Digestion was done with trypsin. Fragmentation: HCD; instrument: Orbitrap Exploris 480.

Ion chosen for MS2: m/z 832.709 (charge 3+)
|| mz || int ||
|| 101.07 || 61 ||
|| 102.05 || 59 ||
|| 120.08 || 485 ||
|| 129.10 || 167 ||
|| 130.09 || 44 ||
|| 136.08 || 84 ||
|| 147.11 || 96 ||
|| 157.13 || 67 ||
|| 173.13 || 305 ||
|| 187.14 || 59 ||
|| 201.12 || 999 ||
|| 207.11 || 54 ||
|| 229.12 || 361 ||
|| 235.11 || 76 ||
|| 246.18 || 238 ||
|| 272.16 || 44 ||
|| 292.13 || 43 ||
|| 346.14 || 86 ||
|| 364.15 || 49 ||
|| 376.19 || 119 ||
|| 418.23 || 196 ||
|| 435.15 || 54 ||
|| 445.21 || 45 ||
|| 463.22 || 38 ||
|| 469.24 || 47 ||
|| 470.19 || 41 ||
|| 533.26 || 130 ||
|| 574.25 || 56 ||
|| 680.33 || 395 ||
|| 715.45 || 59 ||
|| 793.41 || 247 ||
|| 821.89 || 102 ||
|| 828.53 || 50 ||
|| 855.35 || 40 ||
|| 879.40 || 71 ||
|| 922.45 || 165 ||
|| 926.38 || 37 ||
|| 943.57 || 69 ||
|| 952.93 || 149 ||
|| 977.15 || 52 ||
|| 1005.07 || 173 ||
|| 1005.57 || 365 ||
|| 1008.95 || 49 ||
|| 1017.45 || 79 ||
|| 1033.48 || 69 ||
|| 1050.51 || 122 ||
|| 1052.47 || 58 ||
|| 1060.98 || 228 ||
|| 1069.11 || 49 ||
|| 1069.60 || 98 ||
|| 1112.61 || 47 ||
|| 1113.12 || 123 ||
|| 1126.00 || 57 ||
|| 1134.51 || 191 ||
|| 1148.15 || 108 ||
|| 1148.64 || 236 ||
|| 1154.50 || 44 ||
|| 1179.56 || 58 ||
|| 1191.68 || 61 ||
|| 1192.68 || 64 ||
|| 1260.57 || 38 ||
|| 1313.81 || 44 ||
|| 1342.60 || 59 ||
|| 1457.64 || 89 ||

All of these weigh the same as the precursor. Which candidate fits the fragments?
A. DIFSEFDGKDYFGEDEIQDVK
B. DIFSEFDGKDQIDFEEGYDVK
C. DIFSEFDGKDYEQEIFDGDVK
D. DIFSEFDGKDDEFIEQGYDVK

(C)
Number of matched b and y ions: 15 for A, 14 for B, 21 for C and 14 for D.

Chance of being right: 99%
Identified fragments: {"147.11": "y1", "246.18": "y2", "418.23": "y4", "533.26": "y5", "680.33": "y6", "793.41": "y7", "922.45": "y8", "1050.51": "y9", "1179.56": "y10", "1342.60": "y11", "1457.64": "y12", "821.89": "y14++", "879.40": "y15++", "952.93": "y16++", "1017.45": "y17++", "1060.98": "y18++", "1134.51": "y19++", "229.12": "b2", "376.19": "b3", "463.22": "b4", "1154.50": "b10", "129.10": "y1-H2O", "130.09": "y1-NH3", "1033.48": "y9-NH3", "1008.95": "y17-NH3++", "445.21": "b4-H2O", "574.25": "b5-H2O", "201.12": "a2", "207.11": "int(FS-CO)", "235.11": "int(FS)", "346.14": "int(FSE-H2O)", "364.15": "int(FSE)", "435.15": "int(FDGD)", "101.07": "imm(Q)", "102.05": "imm(E)", "120.08": "imm(F)", "136.08": "imm(Y)"}